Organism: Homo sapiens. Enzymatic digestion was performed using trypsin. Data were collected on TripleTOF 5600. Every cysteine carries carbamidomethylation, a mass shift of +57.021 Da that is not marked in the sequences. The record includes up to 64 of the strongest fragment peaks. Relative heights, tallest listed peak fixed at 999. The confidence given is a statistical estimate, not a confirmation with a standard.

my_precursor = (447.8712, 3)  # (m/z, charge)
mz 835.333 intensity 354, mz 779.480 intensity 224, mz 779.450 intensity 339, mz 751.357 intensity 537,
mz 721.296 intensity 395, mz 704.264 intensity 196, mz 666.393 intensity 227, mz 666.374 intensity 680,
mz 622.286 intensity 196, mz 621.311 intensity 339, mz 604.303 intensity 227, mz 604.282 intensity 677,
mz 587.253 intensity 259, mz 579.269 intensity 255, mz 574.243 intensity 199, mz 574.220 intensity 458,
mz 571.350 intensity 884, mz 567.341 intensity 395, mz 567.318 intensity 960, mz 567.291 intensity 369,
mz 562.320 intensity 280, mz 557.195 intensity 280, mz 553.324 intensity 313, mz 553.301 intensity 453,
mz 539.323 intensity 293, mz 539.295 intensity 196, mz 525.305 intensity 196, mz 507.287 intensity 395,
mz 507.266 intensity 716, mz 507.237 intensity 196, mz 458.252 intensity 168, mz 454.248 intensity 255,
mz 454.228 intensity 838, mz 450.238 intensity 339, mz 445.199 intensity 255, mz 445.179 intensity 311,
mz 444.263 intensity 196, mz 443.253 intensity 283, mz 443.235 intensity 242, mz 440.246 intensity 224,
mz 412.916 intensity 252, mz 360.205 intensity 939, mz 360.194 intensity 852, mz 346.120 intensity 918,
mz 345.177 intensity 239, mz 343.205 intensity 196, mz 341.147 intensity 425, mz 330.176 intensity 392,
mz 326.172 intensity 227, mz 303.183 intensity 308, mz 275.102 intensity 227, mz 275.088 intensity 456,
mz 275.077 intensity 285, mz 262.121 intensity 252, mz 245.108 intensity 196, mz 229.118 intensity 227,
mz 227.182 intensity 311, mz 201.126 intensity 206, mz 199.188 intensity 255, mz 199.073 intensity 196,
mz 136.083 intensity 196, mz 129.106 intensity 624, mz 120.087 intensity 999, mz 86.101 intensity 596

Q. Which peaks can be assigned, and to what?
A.
- 346.120: b(3)+
- 360.194: y(3)+
- 507.266: y(4)+
- 604.282: y(5)-NH3+
- 751.357: y(6)-NH3+
- 574.220: b(5)+
- 721.296: b(6)+
- 835.333: b(7)+
- 621.311: y(5)+
- 445.179: b(4)+
- 303.183: y(2)+
- 275.077: b(2)+
- 557.195: b(5)-NH3+
- 704.264: b(6)-NH3+

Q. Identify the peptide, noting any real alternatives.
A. NCAVEFNFGQR [99%]

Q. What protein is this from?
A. Heterogeneous nuclear ribonucleoprotein U-like protein 1 (HNRNPUL1, Q9BUJ2), residues 376 to 386.